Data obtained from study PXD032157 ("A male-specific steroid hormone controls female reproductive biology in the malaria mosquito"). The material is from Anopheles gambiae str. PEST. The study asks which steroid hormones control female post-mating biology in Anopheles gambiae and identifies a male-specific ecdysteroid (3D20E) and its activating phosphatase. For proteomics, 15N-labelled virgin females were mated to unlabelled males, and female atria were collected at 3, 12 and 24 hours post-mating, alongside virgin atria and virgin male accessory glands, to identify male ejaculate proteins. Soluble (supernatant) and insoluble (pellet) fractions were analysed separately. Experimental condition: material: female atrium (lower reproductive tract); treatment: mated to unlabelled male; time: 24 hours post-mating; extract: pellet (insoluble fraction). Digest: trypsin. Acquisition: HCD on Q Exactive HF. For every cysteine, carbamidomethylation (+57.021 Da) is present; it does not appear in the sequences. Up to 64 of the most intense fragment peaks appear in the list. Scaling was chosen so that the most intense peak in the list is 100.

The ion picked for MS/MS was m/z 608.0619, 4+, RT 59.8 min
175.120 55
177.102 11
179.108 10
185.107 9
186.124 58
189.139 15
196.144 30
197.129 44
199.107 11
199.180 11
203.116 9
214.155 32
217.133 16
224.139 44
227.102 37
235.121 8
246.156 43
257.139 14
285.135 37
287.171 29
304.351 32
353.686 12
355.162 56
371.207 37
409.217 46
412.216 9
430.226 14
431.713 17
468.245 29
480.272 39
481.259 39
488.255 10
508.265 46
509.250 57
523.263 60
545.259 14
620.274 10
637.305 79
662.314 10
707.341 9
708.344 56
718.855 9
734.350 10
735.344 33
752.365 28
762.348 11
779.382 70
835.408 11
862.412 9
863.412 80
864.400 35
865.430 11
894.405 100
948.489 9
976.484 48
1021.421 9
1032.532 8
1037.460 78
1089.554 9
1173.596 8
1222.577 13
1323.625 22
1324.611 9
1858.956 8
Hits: {"QLFHPEQLITGKE[+14.0157]DAANNYAR": 0.90}
Precursor mass error: +2.0 ppm
Cleavages seen: 13 of 20
Measured neutral mass: 2428.218 Da
Peaks accounted for:
y1	175.120
y2	246.156
y3	409.217
y4	523.263
y5	637.305
y6	708.344
y7	779.382
y8	894.405
y9	1037.460
y11	1222.577
y12	1323.625
y12++	662.314
y13++	718.855
b6	752.365
y5-NH3	620.274
y7-NH3	762.348
b2-H2O	224.139
b3-H2O	371.207
b4-H2O	508.265
b4-NH3	509.250
b6-H2O	734.350
b6-NH3	735.344
b7-H2O	862.412
b7-NH3	863.412
b7-H2O++	431.713
b8-NH3	976.484
b8-H2O++	488.255
b9-NH3	1089.554
a2	214.155
internal GK	186.124
internal PE-CO	199.107
internal PE	227.102
internal FH-CO	257.139
internal FH	285.135
internal TGK	287.171
internal PEQ	355.162
internal TGKE[+14.0157]	430.226
internal PEQL	468.245